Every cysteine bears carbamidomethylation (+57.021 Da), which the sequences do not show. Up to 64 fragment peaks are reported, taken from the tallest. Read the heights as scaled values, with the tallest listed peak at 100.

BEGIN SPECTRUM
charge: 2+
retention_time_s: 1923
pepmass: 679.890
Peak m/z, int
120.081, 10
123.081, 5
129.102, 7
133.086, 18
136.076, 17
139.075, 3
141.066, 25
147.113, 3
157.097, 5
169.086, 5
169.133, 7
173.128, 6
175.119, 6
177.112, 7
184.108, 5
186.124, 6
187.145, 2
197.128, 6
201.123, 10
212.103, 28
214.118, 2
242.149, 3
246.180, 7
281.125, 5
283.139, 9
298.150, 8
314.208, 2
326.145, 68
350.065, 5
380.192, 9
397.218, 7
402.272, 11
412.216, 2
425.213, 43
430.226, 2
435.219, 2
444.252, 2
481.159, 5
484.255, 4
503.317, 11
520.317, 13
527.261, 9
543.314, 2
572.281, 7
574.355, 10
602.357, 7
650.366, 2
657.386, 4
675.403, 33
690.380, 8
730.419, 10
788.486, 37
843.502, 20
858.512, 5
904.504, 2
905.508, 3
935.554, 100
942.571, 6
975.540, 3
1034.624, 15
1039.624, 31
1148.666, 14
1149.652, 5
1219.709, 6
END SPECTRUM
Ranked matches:
#1 (+42.01)-PANVFITATGVVK - 99%
Modifications: acetylation on the N-terminus
Molecular formula: C63H103N15O18
Theoretical neutral mass: 1357.7606 Da
Intensity explained: 36%
Bond coverage: 11 of 12
Order taken from the database: G10-V11
Labelled peaks: y1 147.11 | y2 246.18 | y4 402.27 | y5 503.32 | y6 574.36 | y7 675.40 | y8 788.49 | y9 935.55 | y10 1034.62 | y11 1148.67 | y12 1219.71 | y1-H2O 129.10 | y7-H2O 657.39 | F immonium 120.08

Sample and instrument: Sample from Homo sapiens. Conditions of this sample: run type: fraction series; strain: HEK293; material: cells; fraction: 08. Digestion was done with trypsin. Precursors were fragmented using HCD.